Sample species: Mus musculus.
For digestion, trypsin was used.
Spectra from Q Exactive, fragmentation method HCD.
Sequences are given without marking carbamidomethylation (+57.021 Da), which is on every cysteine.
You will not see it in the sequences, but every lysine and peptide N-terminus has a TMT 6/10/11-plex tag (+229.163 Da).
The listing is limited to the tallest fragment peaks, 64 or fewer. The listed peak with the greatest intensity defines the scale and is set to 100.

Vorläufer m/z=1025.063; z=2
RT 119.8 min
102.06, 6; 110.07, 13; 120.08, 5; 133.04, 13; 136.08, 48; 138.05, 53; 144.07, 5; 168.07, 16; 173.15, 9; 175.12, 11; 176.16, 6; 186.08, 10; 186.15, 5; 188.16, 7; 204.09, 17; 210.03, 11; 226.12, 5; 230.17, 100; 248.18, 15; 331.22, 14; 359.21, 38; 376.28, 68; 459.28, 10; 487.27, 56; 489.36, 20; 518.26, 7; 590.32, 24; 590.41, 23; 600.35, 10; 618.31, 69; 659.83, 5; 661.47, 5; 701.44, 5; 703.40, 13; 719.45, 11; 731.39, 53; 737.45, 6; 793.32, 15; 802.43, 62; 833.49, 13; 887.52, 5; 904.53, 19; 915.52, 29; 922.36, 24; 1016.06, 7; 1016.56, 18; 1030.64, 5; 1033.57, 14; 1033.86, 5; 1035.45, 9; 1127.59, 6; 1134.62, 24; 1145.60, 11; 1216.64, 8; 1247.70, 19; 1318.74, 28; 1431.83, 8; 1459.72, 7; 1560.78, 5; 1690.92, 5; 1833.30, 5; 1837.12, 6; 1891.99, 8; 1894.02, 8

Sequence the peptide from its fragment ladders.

Precursor (2+) at m/z 1025.063: neutral mass 2048.111 Da.

For the y series, read from the C-terminus and start from water plus a proton (19.018):
y1 376.28: +357.26 = K(+229.16)
y2 489.36: +113.08 = L/I
y3 590.41: +101.05 = T
y4 719.45: +129.04 = E
y5 833.49: +114.04 = N
y6 904.53: +71.04 = A
y7 1033.57: +129.04 = E
y8 1134.62: +101.05 = T
y9 1247.70: +113.08 = L/I
y10 1318.74: +71.04 = A
y11 1431.83: +113.09 = L/I
y13 1690.92: +259.09 = possibly C(+57.02) + V, or M + Q (order not shown)
MH+ minus the last y ion: 358.20 = E with the terminal +229.16

b ions, from the N-terminus, starting at a proton (1.007):
b1 359.21: +358.20 = E with the terminal +229.16
b2 487.27: +128.06 = Q
b3 618.31: +131.04 = M
b4 731.39: +113.08 = L/I
b5 802.43: +71.04 = A
b6 915.52: +113.09 = L/I
b7 1016.56: +101.04 = T
b8 1145.60: +129.04 = E
b9 1216.64: +71.04 = A
b11 1459.72: +243.08 = possibly D + Q, or E + N (order not shown)
b12 1560.78: +101.06 = T
Subtract the last b ion from the whole peptide (MH+, less water): 470.33 = possibly K(+229.16) + L/I (order not shown)

The match is EQMIALTEANETLK (calculated mass 2048.123 Da). Caveat: nothing in these steps tells L from I.

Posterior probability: 99%
Ions assigned: 230.17 [cleaved tag], 618.31 [b3], 376.28 [y1], 802.43 [b5], 487.27 [b2], 731.39 [b4], 359.21 [b1], 915.52 [b6], 1318.74 [y10], 1134.62 [y8], 590.32 [a3], 590.41 [y3], 489.36 [y2], 1247.70 [y9], 904.53 [y6], 1016.56 [b7], 331.22 [a1], 1033.57 [y7], 703.40 [a4], 833.49 [y5], 1145.60 [b8], 719.45 [y4], 459.28 [a2], 1431.83 [y11], 1216.64 [b9], 1459.72 [b11], 1016.06 [precursor-H2O++], 102.06 [E immonium], 1127.59 [b8-H2O], 1560.78 [b12], 1690.92 [y13], 887.52 [a6], 701.44 [y4-H2O]